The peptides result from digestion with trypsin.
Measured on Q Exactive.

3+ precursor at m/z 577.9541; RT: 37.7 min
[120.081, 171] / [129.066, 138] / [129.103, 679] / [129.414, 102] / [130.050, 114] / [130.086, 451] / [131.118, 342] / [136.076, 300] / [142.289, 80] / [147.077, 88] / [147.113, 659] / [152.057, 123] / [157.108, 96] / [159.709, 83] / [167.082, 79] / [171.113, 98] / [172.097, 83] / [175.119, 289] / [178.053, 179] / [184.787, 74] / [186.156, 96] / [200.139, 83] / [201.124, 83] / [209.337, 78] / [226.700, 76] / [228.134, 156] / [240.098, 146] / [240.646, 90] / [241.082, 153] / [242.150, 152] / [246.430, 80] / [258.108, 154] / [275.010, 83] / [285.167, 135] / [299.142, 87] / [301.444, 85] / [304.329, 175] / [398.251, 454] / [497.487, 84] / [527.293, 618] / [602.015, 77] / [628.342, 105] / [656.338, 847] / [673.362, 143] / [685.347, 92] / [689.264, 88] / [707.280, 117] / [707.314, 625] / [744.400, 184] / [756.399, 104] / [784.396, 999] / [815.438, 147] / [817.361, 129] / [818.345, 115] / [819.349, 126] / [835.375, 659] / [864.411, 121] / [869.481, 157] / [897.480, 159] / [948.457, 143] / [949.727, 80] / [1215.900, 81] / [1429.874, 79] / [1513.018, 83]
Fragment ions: [(147.113, "y1 +K"), (707.314, "y6"), (835.375, "y7 +Q"), (948.457, "y8 +L"), (285.167, "b2 +RQ"), (398.251, "b3 +I"), (527.293, "b4 +E"), (656.338, "b5 +E"), (784.396, "b6 +Q"), (897.480, "b7 +L"), (129.103, "y1-H2O"), (130.086, "y1-NH3"), (817.361, "y7-H2O"), (818.345, "y7-NH3"), (628.342, "a5"), (756.399, "a6"), (869.481, "a7"), (240.098, "internal-EQ-H2O"), (242.150, "internal-QI"), (258.108, "internal-EQ")]
Proposed peptides:
  RQIEEQLQECRGDK - near certain
PTMs: none; Chemical formula: C69H118N24O26S; Calculated mass: 1730.8370 Da; Error: +2.0 ppm; Cleavages seen: 8 of 13; Measured neutral mass: 1730.840 Da; Order taken from the database: R1-Q2, E9-D13